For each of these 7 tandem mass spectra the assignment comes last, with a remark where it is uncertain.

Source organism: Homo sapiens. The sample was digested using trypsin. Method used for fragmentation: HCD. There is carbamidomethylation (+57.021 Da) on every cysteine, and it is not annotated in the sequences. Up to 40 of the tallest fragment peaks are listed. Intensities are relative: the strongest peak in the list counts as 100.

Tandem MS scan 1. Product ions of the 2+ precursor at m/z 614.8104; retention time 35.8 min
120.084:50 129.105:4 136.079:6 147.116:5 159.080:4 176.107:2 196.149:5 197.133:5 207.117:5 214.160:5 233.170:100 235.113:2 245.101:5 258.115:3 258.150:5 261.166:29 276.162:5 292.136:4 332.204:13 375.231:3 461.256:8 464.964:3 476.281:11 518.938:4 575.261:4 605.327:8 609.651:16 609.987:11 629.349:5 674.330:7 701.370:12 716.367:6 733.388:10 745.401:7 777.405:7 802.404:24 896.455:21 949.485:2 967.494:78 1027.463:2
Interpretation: FIAYQETVEK selected as M+1 [low, 40%]; alternatively FIAYQ[Deamidated]ETVEK [very low, 15%]
Deamidation and a 13C precursor both add about 1 Da.
Neutral mass: 1227.606 Da (M+1 peak)
Peak annotations (top candidate): 258.15 -> y2-H2O | 120.08 -> Imm-F | 136.08 -> Imm-Y

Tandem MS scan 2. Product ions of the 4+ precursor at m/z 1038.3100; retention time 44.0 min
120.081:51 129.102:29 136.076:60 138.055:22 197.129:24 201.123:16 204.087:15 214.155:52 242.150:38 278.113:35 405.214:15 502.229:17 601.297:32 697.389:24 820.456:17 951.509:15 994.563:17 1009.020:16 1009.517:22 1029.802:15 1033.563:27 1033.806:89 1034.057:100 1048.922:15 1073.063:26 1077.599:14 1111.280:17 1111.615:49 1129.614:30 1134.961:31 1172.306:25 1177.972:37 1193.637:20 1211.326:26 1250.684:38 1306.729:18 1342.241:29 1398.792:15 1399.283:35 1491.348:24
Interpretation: QLYNVEATSYALLALLQLKDFDFVPPVVRWLNEQR selected as M+1 [high, 90%]
Calculated monoisotopic mass: 4148.2099 Da
Taxon: Homo sapiens
Neutral mass: 4149.211 Da (M+1 peak)
Order not fixed by the main ion series: Q1-L2, N4-V5, S9-L12, F21-D22, F23-V24, P25-R35
Peak annotations: 697.39 -> y11^2 | 820.46 -> y13^2 | 951.51 -> y15^2 | 1009.02 -> y16^2 | 1073.06 -> y17^2 | 1129.61 -> y18^2 | 1193.64 -> y19^2 | 1306.73 -> y21^2 | 1342.24 -> y22^2 | 1398.79 -> y23^2 | 1077.60 -> y27^3 | 1111.28 -> y28^3 | 1134.96 -> y29^3 | 1177.97 -> y30^3 | 242.15 -> b2 | 405.21 -> b3 | 502.23 -> b4-NH3 | 601.30 -> b5-NH3 | 214.16 -> a2 | 1033.56 -> parent-H2O^4 | 1033.81 -> parent-NH3^4 | 197.13 -> int. VP | 278.11 -> int. YN | 120.08 -> Imm-F | 136.08 -> Imm-Y | 1009.52 -> y16^2 iso1 | 1034.06 -> parent-NH3^4 iso1 | 1111.62 -> y28^3 iso1 | 1399.28 -> y23^2 iso1

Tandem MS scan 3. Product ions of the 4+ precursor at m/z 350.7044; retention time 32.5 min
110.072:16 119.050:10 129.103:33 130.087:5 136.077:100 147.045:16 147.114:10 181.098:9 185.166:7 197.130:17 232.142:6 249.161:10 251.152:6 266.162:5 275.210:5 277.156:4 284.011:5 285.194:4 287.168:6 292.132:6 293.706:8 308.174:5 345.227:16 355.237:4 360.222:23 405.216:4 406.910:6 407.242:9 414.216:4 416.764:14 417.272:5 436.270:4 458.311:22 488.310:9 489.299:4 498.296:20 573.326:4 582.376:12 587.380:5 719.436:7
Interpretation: YQLYLHGLHKK [very high, 99%]
Calculated monoisotopic mass: 1398.7772 Da
Taxon: Homo sapiens
Neutral mass: 1398.788 Da
Order not fixed by the main ion series: Y1-Q2, G7-H9
Peak annotations: 147.11 -> y1 | 275.21 -> y2 | 582.38 -> y5 | 719.44 -> y6 | 360.22 -> y6^2 | 416.76 -> y7^2 | 498.30 -> y8^2 | 292.13 -> b2 | 405.22 -> b3 | 129.10 -> y1-H2O | 130.09 -> y1-NH3 | 249.16 -> int. LY-CO | 251.15 -> int. LH | 266.16 -> int. HK | 277.16 -> int. LY | 308.17 -> int. LHG | 414.22 -> int. YLH | 436.27 -> int. GLHK | 110.07 -> Imm-H | 136.08 -> Imm-Y

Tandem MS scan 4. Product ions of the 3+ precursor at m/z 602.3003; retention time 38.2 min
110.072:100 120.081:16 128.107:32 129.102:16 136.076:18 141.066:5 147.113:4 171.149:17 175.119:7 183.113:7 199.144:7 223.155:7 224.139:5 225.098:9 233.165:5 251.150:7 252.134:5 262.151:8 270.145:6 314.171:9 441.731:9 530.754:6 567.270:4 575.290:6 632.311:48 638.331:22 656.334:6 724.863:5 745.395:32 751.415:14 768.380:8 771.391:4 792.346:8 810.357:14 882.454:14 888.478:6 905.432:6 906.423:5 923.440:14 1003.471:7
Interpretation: [Acetyl]-LNSHMNALHLGSQANR [very high, 99%]
Calculated monoisotopic mass: 1803.8798 Da
Taxon: Homo sapiens
Neutral mass: 1803.879 Da
Order not fixed by the main ion series: L1-N2, M5-A7, S12-N15
Peak annotations: 175.12 -> y1 | 575.29 -> y5 | 632.31 -> y6 | 745.40 -> y7 | 882.45 -> y8 | 441.73 -> y8^2 | 656.33 -> y12^2 | 724.86 -> y13^2 | 768.38 -> y14^2 | 270.15 -> b2 | 810.36 -> b7 | 923.44 -> b8 | 530.75 -> b9^2 | 252.13 -> b2-H2O | 792.35 -> b7-H2O | 905.43 -> b8-H2O | 906.42 -> b8-NH3 | 128.11 -> a1 | 223.16 -> int. LH-CO | 225.10 -> int. SH | 251.15 -> int. LH | 110.07 -> Imm-H

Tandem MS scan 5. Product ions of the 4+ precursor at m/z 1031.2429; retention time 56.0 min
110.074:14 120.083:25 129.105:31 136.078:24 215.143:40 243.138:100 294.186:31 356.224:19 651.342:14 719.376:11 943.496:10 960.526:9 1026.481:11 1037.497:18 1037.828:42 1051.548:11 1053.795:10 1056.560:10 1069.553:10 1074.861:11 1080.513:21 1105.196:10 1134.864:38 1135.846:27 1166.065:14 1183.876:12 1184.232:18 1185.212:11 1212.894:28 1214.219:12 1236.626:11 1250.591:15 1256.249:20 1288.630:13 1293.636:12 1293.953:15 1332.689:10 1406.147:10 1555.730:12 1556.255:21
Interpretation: IEIESFYEGEDFSETLTRAKFEELNM[Oxidation]DLFRSTMK [very low, 30%]; alternatively IEIESFYEGEDFSETLTRAKFEELNMDLFRSTM[Oxidation]K [very low, 25%]
Same sequence; the site is what is uncertain.
Neutral mass: 4120.942 Da
Peak annotations (top candidate): 1288.63 -> y21^2 | 1556.26 -> y26^2 | 1037.83 -> y26^3 | 1184.23 -> y29^3 | 1256.25 -> y31^3 | 1293.95 -> y32^3 | 243.14 -> b2 | 356.22 -> b3 | 719.38 -> b6 | 129.11 -> y1-H2O | 215.14 -> a2 | 120.08 -> Imm-F | 136.08 -> Imm-Y

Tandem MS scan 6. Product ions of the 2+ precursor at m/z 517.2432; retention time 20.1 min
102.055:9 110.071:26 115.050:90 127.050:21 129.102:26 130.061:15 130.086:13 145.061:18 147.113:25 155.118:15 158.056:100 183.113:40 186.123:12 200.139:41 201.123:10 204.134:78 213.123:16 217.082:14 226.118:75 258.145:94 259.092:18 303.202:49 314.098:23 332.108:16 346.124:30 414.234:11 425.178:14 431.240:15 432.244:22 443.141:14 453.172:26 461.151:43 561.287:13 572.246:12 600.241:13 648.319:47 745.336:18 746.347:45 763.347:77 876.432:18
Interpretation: [Carbamyl]-NIDSEEVGK [very high, 99%]
Calculated monoisotopic mass: 1032.4724 Da
Taxon: Homo sapiens
Neutral mass: 1032.472 Da
Order not fixed by the main ion series: none
Peak annotations: 147.11 -> y1 | 204.13 -> y2 | 303.20 -> y3 | 432.24 -> y4 | 561.29 -> y5 | 648.32 -> y6 | 763.35 -> y7 | 876.43 -> y8 | 158.06 -> b1 | 129.10 -> y1-H2O | 130.09 -> y1-NH3 | 186.12 -> y2-H2O | 414.23 -> y4-H2O | 745.34 -> y7-H2O | 130.06 -> a1 | 314.10 -> int. DSE-H2O | 332.11 -> int. DSE | 346.12 -> int. SEE | 461.15 -> int. DSEE | 102.06 -> Imm-E

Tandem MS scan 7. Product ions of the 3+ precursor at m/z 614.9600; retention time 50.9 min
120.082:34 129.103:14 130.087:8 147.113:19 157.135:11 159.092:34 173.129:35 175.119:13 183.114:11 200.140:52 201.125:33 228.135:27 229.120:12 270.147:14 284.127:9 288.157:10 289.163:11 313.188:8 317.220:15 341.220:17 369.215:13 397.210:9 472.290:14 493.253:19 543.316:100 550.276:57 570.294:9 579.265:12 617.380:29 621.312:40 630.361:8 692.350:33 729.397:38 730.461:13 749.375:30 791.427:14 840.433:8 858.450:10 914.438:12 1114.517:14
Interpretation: NLIDEDGNNQ[Deamidated]WPEGLK [very low, 30%]; alternatively NLIDEDGN[Deamidated]NQWPEGLK [very low, 25%]; alternatively NLIDEDGNN[Deamidated]QWPEGLK [very low, 20%]; alternatively NLIDEDGNNQWPEGLK selected as M+1 [very low, 10%]
Taxon: Homo sapiens
Neutral mass: 1841.858 Da
Peak annotations (top candidate): 147.11 -> y1 | 317.22 -> y3 | 543.32 -> y5 | 729.40 -> y6 | 228.14 -> b2 | 341.22 -> b3 | 129.10 -> y1-H2O | 130.09 -> y1-NH3 | 840.43 -> y7-H2O | 200.14 -> a2 | 284.13 -> int. PEG | 397.21 -> int. PEGL | 159.09 -> Imm-W